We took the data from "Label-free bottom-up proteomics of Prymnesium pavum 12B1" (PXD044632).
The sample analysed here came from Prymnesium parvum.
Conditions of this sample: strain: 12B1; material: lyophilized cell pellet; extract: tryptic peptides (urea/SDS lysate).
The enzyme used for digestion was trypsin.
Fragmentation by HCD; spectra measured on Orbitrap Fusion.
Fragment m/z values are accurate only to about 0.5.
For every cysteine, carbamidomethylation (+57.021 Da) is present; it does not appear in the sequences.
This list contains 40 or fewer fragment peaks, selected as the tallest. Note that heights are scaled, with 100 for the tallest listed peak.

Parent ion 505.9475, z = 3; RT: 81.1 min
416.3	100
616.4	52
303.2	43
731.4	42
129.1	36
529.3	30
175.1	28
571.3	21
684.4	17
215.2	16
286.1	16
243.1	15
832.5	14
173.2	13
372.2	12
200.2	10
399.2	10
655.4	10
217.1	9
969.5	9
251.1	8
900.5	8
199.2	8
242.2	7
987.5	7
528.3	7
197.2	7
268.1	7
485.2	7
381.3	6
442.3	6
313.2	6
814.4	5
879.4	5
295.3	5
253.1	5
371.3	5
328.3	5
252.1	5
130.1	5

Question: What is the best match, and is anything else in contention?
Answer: AKLEELTDSLIQR (confident)

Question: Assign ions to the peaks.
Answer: 175.1 [y1], 303.2 [y2], 416.3 [y3], 529.3 [y4], 616.4 [y5], 731.4 [y6], 832.5 [y7], 200.2 [b2], 313.2 [b3], 442.3 [b4], 571.3 [b5], 684.4 [b6], 900.5 [b8], 987.5 [b9], 399.2 [y3-NH3], 814.4 [y7-H2O], 295.3 [b3-H2O], 969.5 [b9-H2O], 485.2 [b9-H2O^2+], 286.1 [y2-NH3 or b5^2+]

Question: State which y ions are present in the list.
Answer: y1, y2, y3, y4, y5, y6 and y7.

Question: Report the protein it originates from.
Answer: Uncharacterized protein (AB1Y20_008912, A0AB34K312), residues 336 to 348.

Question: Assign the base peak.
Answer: The signal at m/z 416.3 corresponds to y3, namely the last 3 residues (IQR), charge 1+.

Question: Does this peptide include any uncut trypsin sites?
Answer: 1 in total, after K2.